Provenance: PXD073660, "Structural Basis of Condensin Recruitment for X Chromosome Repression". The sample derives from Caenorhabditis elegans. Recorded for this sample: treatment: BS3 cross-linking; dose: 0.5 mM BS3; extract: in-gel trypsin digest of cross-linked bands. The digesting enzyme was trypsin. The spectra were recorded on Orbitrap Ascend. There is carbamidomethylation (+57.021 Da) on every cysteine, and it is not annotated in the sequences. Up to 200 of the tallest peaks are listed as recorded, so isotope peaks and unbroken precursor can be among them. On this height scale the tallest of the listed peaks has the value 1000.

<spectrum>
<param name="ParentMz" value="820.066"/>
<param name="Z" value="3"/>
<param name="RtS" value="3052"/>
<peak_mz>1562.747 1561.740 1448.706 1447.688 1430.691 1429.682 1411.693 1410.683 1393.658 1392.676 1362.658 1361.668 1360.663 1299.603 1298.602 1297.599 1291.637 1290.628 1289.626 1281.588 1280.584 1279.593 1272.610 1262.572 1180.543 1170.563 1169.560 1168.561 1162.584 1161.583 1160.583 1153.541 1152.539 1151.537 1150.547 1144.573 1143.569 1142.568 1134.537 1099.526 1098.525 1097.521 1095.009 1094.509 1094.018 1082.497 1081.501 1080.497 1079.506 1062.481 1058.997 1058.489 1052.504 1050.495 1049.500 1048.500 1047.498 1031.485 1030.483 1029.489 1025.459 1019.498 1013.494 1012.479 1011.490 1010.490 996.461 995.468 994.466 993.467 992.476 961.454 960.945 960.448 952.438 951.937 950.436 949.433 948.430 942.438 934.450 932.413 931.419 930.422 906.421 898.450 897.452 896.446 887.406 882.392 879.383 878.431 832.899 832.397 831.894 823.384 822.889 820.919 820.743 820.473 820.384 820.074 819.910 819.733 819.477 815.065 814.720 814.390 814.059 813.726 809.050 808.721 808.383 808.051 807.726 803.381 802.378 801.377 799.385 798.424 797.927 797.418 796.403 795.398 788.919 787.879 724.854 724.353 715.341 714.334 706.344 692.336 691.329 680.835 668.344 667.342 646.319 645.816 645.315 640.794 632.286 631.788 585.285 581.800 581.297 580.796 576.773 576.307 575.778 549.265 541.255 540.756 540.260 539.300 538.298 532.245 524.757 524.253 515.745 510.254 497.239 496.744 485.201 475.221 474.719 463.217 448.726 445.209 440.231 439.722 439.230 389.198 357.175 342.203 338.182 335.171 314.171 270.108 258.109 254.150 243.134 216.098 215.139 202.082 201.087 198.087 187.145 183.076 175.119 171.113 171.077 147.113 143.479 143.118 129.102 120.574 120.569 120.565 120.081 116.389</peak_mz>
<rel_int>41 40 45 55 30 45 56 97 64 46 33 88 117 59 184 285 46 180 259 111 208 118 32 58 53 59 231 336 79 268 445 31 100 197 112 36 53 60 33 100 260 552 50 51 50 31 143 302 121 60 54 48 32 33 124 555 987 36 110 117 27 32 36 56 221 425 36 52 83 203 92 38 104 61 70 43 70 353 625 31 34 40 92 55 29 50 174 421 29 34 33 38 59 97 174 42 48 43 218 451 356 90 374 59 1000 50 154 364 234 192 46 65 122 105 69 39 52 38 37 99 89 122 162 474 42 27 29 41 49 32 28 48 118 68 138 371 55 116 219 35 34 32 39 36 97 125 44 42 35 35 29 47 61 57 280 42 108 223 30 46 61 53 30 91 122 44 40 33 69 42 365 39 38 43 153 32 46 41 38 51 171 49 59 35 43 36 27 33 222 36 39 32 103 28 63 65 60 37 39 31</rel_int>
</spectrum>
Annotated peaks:
- 175.119: y1
- 183.076: internal EA-H2O
- 198.087: internal NT-H2O
- 201.087: internal EA
- 202.082: internal SN
- 215.139: internal EL-CO
- 216.098: internal NT
- 243.134: internal EL
- 258.109: internal QE
- 314.171: internal IEA
- 335.171: b2
- 338.182: y2
- 342.203: internal EVI
- 357.175: internal LDQ
- 389.198: y6-H2O^2
- 439.230: y3
- 439.722: y7-H2O^2
- 440.231: y3 M+1
- 448.726: y7^2
- 496.744: y8-H2O^2
- 497.239: y8-NH3^2
- 515.745: b8-H2O^2
- 538.298: y4
- 539.300: y4 M+1
- 540.260: y9-H2O^2
- 549.265: y9^2
- 575.778: y10-H2O^2
- 640.794: y11-NH3^2
- 667.342: y5
- 668.344: y5 M+1
- 795.398: y6
- 796.403: y6 M+1
- 802.378: b6-H2O
- 803.381: b6-H2O M+1
- 878.431: y7-H2O
- 896.446: y7
- 897.452: y7 M+1
- 898.450: y7 M+2
- 931.419: b7-H2O
- 951.937: b16-H2O^2
- 952.438: b16-NH3^2
- 960.945: b16^2
- 961.454: b16^2 M+1
- 992.476: y8-H2O
- 993.467: y8-NH3
- 994.466: y8-NH3 M+1
- 995.468: y8-NH3 M+2
- 1010.490: y8
- 1011.490: y8 M+1
- 1079.506: y9-H2O
- 1080.497: y9-NH3
- 1081.501: y9-NH3 M+1
- 1082.497: y9-NH3 M+2
- 1097.521: y9
- 1098.525: y9 M+1
- 1099.526: y9 M+2
- 1150.547: y10-H2O
- 1151.537: y10-NH3
- 1152.539: y10-NH3 M+1
- 1153.541: y10-NH3 M+2
- 1168.561: y10
- 1169.560: y10 M+1
- 1170.563: y10 M+2
- 1272.610: b10-H2O
- 1279.593: y11-H2O
- 1280.584: y11-NH3
- 1281.588: y11-NH3 M+1
- 1297.599: y11
- 1298.602: y11 M+1
- 1299.603: y11 M+2
- 1392.676: y12-H2O
- 1393.658: y12-NH3
- 1410.683: y12
- 1411.693: y12 M+1
Assignment: K[Carbamyl]YELDQEVIEASNTQEVTYR
Certainty: likely, 65%
Alternative assignments: [Carbamyl]-KYELDQEVIEASNTQEVTYR (long shot, 20%)
Protein match: Chromosome condensation protein dpy-27 (dpy-27, P48996) | Location: 585-604 | Protein's organism: Caenorhabditis elegans | Measured neutral mass: 2457.176 Da